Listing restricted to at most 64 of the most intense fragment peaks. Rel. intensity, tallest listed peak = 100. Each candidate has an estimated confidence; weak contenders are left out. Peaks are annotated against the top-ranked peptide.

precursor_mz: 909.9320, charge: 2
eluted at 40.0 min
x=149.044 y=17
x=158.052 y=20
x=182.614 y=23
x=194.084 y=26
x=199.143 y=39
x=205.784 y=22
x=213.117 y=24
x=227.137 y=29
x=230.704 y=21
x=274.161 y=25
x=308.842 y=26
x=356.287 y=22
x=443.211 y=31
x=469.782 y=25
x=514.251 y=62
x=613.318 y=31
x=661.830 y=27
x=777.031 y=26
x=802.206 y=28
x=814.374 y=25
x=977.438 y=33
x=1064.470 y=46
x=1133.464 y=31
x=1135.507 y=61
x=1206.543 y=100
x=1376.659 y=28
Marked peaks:
814.374: y7
977.438: y8
1064.470: y9
1135.507: y10
1206.543: y11
1376.659: y13
227.137: b2
443.211: b4
514.251: b5
613.318: b6
199.143: a2
Ranking:
1. (+26)-SLSEAVAASYGWHGAMR (prob. 80%)
Precursor neutral mass: 1817.849 Da

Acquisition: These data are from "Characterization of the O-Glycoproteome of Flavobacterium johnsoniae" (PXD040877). The biological source of the sample is Flavobacterium johnsoniae UW101. Recorded for this sample: strain: UW101; extract: SDS-PAGE gel bands, trypsin digest. Proteins were cut into peptides with trypsin. The measurements were made on Orbitrap Fusion Lumos.